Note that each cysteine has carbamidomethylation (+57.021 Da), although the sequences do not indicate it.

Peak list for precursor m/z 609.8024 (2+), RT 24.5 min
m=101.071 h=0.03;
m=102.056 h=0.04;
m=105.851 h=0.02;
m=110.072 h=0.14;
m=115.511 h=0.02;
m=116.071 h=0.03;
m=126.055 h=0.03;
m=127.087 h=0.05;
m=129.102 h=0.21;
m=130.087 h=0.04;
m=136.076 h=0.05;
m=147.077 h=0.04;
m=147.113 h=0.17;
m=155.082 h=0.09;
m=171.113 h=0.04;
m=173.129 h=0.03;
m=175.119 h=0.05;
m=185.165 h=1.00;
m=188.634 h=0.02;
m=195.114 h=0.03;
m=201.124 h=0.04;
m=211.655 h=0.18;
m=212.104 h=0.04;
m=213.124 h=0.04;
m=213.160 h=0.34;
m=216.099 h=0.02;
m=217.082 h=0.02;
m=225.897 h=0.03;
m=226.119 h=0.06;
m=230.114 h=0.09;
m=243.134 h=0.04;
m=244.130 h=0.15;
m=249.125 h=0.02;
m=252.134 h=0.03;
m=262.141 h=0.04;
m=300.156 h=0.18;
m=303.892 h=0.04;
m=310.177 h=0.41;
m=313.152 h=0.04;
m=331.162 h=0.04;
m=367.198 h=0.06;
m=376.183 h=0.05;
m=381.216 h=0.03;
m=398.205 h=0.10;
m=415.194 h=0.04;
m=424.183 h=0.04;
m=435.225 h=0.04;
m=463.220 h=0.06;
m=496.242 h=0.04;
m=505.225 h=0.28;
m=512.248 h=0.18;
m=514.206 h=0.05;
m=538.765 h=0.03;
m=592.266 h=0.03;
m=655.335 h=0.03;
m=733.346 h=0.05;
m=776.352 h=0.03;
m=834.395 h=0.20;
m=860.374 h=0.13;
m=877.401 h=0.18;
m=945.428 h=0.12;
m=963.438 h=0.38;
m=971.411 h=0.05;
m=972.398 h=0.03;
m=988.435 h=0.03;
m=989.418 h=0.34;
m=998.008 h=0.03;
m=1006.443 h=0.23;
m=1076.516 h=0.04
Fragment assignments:
- a2, 185.165
- b2, 213.160
- y8-NH3, 989.418
- y4, 505.225
- y8, 1006.443
- y1-H2O, 129.102
- y7, 877.401
- y1, 147.113
- y2-H2O, 244.130
- y7-NH3, 860.374
- y3, 376.183
- immonium E, 102.056
- y1-NH3, 130.087
- internal IE, 243.134
- y2, 262.141
- y6, 776.352
- y8-H2O, 988.435
- internal TN(deam), 217.082
Leading candidate: VIETN(deam)RENDK, 90%; VIETNREN(deam)DK, 5%
Same sequence; the site is what is uncertain.
PTMs: deamidation on N5
Theoretical neutral mass: 1217.5888 Da
Precursor error: +1.2 ppm
Explained intensity: 48%
Cleavages seen: 7 of 9
Protein match: Desmoplakin (DSP, P15924)
Position in protein: 654-663

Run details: The sample analysed here came from Homo sapiens. Sample conditions: material: stimulated saliva; extract: LysC and trypsin digest; method: nano-LC C18 reversed phase, Q Exactive HF, top12 DDA HCD. Enzymatic digestion was performed using trypsin. Fragmented by HCD.